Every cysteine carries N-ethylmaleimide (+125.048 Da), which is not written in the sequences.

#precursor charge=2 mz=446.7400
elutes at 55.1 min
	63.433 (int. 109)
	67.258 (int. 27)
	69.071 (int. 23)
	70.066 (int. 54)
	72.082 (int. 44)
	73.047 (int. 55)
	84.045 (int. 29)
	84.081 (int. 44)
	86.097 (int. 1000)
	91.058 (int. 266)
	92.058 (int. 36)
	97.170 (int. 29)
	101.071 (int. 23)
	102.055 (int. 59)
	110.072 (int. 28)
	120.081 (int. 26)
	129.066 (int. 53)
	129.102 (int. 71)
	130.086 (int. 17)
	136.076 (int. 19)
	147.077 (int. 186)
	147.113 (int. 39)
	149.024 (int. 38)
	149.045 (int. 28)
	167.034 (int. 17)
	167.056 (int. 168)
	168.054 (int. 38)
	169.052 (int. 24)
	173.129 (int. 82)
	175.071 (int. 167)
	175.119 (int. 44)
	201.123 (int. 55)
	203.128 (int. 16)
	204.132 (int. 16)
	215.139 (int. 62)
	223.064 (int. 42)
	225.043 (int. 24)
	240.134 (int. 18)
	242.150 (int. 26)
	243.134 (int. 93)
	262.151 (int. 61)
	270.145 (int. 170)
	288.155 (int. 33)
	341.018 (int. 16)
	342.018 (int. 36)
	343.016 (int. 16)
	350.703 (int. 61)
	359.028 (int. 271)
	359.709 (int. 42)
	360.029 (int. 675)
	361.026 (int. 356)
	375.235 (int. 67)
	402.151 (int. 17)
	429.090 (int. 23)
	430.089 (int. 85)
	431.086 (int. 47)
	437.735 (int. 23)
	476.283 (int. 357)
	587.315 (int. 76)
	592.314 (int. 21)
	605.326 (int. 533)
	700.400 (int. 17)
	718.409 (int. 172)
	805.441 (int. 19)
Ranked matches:
  SSIETLSR (confident, 99%)
Formula: C36H65N11O15 | Precursor error: -0.8 ppm | Matched intensity: 53% | Bond coverage: 7 of 7 | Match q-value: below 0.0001 | Observed mass: 891.465 Da | Order not shown by the fragments: none
Peak labels:
86.10: immonium L/I
605.33: y5
476.28: y4
147.08: a2
718.41: y6
270.15: b3-H2O
175.07: b2
243.13: IE internal
173.13: SI-CO internal
587.32: y5-H2O
375.24: y3
215.14: TL internal
262.15: y2
350.70: y6-H2O(2+)
102.06: immonium E
201.12: SI internal
175.12: y1
359.71: y6(2+)
288.16: b3
84.05: immonium E-H2O
437.74: prec-H2O(2+)
805.44: y7
700.40: y6-H2O

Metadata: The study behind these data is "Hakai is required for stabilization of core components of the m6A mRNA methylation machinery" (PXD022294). Sample from Drosophila melanogaster. Sample details: strain: S2R+; material: cells; genotype: control knockdown (lacZ dsRNA). The digesting enzyme was trypsin. Acquisition details: instrument Q Exactive Plus, fragmentation HCD.